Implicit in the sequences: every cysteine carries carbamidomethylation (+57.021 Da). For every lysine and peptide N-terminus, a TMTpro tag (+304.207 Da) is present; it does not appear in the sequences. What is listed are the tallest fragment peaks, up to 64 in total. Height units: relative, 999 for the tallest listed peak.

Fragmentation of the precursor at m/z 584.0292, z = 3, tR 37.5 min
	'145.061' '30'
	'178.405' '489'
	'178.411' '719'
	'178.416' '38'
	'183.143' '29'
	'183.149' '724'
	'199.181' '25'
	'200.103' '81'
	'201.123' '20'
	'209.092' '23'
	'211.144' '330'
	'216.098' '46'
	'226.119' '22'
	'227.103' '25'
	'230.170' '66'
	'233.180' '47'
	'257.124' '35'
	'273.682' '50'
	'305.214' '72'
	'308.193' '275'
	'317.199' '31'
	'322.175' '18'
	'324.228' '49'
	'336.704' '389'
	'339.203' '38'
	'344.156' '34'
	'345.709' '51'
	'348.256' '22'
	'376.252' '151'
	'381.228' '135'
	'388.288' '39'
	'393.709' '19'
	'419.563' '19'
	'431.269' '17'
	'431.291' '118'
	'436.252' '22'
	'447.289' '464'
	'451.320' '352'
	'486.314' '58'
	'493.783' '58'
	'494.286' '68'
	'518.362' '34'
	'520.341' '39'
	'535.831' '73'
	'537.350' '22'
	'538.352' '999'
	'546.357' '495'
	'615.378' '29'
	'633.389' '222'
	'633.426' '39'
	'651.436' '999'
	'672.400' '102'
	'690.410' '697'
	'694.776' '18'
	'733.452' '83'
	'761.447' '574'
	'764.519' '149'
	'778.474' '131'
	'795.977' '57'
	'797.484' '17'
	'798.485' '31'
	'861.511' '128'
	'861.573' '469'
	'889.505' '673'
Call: AAVSGAQPILSK
Certainty: confident
Modified residues: only the fixed ones; Formula: C66[13C]14H138N16[15N]4O22; Calculated mass: 1749.0646 Da; Matched intensity: 74%; Peptide ends: one end was not made by the enzyme; Order not fixed by the main ion series: none
Explained peaks: internal SG at 145.06, internal PI-28 at 183.15, internal AQ at 200.10, internal LS at 201.12, internal PI at 211.14, internal SGA at 216.10, internal QP at 226.12, internal GAQ at 257.12, tag ion at 305.21, internal PIL at 324.23, internal QPI at 339.20, internal SGAQ at 344.16, a1 at 348.26, b1 at 376.25, y5^2+ at 431.29, b2 at 447.29, y1 at 451.32, y6-18^2+ at 486.31, a3 at 518.36, y2-18 at 520.34, y2 at 538.35, b3 at 546.36, b4-18 at 615.38, b4 at 633.39, y3-18 at 633.43, y3 at 651.44, b5-18 at 672.40, b5 at 690.41, a6 at 733.45, b6 at 761.45, y4 at 764.52, a7 at 861.51, y5 at 861.57, b7 at 889.51

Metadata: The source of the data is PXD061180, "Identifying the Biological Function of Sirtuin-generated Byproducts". The sample derives from Homo sapiens. Sample details: strain: HCT116; material: cell lysate; extract: soluble fraction after 48-58 °C heat gradient; multiplexed treatments: water control, O-acetyl-ADP-ribose, ADP-ribose, nicotinamide, NAD, AMP (1 mM each). Enzyme used for proteolysis: trypsin. For these measurements the instrument was Orbitrap Fusion Lumos and fragmentation was done by HCD.